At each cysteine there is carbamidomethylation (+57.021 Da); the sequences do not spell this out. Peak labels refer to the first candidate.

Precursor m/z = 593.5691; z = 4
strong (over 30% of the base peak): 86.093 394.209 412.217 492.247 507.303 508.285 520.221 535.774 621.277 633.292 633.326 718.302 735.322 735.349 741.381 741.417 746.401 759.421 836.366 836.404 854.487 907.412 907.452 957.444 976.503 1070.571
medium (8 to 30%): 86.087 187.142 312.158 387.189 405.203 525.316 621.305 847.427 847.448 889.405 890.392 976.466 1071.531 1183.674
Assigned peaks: 405.203 (y3) | 520.221 (y4) | 633.326 (y5) | 746.401 (y6) | 847.448 (y7) | 976.466 (y8) | 387.189 (b4) | 957.444 (b10) | 535.774 (b11(2+))
Peptide candidates: {"VAESCKPGAGLLLVETLLDEEK": "90%"}
Chemical formula: C103H175N25O36S
Explained intensity: 22%
Backbone bonds with an ion: 9 of 21
From protein: Probable bifunctional dTTP/UTP pyrophosphatase/methyltransferase protein (ASMTL, O95671)
Position in protein: 542-563
Observed mass: 2370.247 Da
Order not shown by the fragments: V1-S4, C5-G10, L12-V14, E20-K22

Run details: The sample material stems from Homo sapiens. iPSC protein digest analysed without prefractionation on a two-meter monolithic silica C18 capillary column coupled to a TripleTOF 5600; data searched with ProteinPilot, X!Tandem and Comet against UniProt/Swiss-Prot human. Sample conditions: strain: 414C2 induced pluripotent stem cell line; material: cells. Proteins were cut into peptides with trypsin. For these measurements the instrument was TripleTOF 5600.